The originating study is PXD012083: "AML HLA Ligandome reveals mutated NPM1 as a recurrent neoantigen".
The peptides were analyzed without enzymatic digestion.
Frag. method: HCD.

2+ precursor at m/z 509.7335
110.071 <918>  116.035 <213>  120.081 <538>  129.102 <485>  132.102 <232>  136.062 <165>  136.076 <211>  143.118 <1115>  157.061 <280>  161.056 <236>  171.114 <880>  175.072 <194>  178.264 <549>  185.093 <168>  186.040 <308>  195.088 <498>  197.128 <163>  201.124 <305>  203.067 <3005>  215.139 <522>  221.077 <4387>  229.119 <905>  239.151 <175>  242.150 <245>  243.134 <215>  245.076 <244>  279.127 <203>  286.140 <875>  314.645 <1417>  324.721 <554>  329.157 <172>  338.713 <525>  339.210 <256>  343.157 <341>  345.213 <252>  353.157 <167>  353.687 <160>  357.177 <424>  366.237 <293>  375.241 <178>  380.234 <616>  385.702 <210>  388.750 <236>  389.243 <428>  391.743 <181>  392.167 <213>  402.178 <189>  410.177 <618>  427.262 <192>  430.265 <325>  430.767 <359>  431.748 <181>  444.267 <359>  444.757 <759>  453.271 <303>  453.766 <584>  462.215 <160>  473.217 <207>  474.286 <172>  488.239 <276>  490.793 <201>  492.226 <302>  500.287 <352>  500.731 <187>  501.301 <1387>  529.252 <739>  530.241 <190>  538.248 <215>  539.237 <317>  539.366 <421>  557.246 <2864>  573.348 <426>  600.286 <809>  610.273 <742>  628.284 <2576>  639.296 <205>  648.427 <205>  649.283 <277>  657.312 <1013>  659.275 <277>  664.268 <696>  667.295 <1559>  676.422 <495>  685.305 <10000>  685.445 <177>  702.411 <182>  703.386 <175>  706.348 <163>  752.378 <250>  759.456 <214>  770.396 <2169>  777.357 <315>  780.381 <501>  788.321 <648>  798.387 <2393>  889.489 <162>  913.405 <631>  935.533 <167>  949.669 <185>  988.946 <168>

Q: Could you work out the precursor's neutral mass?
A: The value is 1017.452 Da, the product of (m/z − 1.00728) and 2.

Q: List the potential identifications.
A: HGGTGFAGIDS
Confidence: confident
Competing matches: none

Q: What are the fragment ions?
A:
* 221.08 = y2
* 462.22 = y5
* 195.09 = b2
* 353.16 = b4
* 410.18 = b5
* 557.25 = b6
* 279.13 = b6++
* 628.28 = b7
* 314.65 = b7++
* 685.31 = b8
* 343.16 = b8++
* 798.39 = b9
* 203.07 = y2-H2O
* 392.17 = b5-H2O
* 539.24 = b6-H2O
* 610.27 = b7-H2O
* 667.30 = b8-H2O
* 780.38 = b9-H2O
* 529.25 = a6
* 600.29 = a7
* 657.31 = a8
* 770.40 = a9
* 500.73 = prec-H2O++
* 143.12 = int. GI-CO
* 171.11 = int. GI
* 201.12 = int. ID-CO
* 229.12 = int. ID
* 242.15 = int. AGI
* 286.14 = int. GID
* 357.18 = int. AGID
* 110.07 = imm(H)
* 120.08 = imm(F)

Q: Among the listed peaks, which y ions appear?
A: y2 and y5.

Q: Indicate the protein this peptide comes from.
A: Poly(rC)-binding protein 1 (PCBP1, Q15365), residues 252 to 262.

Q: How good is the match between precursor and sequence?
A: By calculation the m/z is 509.7331, which means an error of +0.9 ppm.

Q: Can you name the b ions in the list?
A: b2, b4, b5, b6, b7, b8 and b9.